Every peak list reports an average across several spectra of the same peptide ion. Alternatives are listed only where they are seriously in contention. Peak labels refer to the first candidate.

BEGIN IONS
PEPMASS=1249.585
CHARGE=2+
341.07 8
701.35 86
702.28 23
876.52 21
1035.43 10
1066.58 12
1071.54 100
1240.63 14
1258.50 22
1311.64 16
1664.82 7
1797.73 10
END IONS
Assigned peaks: 701.35: y6; 1664.82: y15; 1797.73: b16; 1240.63: parent-H2O++; 702.28: y6 13C
Shortlist:
1. SHDFYIAGESYAGHYVPQLSEK [60%]

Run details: Sample origin: Zea mays. MS/MS fragmentation: HCD. Expect fragment mass errors of up to 0.5 m/z.